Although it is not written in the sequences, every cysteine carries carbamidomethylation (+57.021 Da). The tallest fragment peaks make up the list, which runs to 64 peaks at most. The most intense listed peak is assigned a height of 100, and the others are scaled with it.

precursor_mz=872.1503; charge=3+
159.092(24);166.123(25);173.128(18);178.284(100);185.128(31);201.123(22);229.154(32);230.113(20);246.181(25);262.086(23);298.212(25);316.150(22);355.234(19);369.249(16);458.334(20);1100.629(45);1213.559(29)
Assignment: IAIAVAGFAESELEITAQDNLLVVK (fairly high, 90%)
PTMs: none
Molecular formula: C118H196N28O38
Calculated monoisotopic mass: 2613.4265 Da
Intensity explained: 46%
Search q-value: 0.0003
Protein's organism: Escherichia coli
Neutral mass: 2613.429 Da
Residues the ladder does not order: I1-A2, V5-I15, T16-L21, V24-K25
Assignments:
* 246.181 = y2
* 173.128 = y3^2
* 458.334 = y4
* 1100.629 = y10
* 185.128 = b2
* 298.212 = b3
* 369.249 = b4
* 229.154 = y2-17
* 355.234 = internal AIAV

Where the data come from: The sample material stems from Escherichia coli. Experimental condition: run type: fraction series; strain: K12; material: affinity pull-down eluate from cell lysate; genotype: SPA-tagged nusG; treatment: anti-FLAG pull-down, bait NusG; extract: sulfo-SDA crosslinked tryptic peptides, peptide size exclusion fraction; fraction: SEC fraction 07. Digestion: trypsin. The spectra were recorded on Orbitrap Fusion Lumos.